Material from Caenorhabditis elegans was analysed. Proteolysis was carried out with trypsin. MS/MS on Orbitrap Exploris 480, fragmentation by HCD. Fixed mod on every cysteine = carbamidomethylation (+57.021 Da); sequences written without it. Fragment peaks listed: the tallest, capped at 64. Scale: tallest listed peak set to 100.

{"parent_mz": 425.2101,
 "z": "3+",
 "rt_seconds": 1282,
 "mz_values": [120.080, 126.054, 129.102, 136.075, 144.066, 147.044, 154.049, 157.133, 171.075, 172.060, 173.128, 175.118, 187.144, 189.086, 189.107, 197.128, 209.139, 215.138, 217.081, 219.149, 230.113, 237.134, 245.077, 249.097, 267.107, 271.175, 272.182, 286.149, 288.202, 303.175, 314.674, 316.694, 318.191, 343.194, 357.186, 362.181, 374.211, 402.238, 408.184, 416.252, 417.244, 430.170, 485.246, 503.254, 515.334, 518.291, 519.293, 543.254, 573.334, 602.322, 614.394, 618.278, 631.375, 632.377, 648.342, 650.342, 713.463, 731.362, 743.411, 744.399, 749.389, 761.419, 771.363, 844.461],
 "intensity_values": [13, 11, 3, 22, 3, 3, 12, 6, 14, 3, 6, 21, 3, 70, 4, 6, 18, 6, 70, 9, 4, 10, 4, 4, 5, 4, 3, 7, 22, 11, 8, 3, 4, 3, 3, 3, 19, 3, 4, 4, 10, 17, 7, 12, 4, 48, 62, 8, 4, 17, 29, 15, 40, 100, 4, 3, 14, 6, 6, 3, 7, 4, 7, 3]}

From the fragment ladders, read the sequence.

At charge 3+, a precursor m/z of 425.2101 gives a neutral mass of 1272.608 Da.

The y series goes from the C-terminus, and its starting value is water plus a proton (19.018):
y1 175.118: +156.100 = R
y2 303.175: +128.057 = Q
y3 374.211: +71.036 = A
y4 503.254: +129.043 = E
y5 618.278: +115.024 = D
y6 731.362: +113.084 = L/I
Whole peptide (MH+) minus the last y ion: 542.25 = a stretch of undetermined residues

Stepping through the b ions from the N-terminus, beginning from a proton (1.007):
b ion 430.170: +429.163 = a stretch of undetermined residues
b ion 543.254: +113.084 = L/I
b ion 771.363: +228.109 = maybe D + L/I, or E + V, or M + P; order not shown

Sequence with mass gaps: {429.163}LLDEAQR. Read L as L or I.

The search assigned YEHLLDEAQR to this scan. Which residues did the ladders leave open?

Gap 429.163 -> YEH (429.165)
The peptide's calculated mass is 1272.610 Da.

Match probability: 99%
Fragment assignments: 175.12 = y1 | 303.18 = y2 | 374.21 = y3 | 503.25 = y4 | 618.28 = y5 | 731.36 = y6 | 430.17 = b3 | 543.25 = b4 | 771.36 = b6 | 286.15 = y2-NH3 | 357.19 = y3-NH3 | 485.25 = y4-H2O | 136.08 = Imm-Y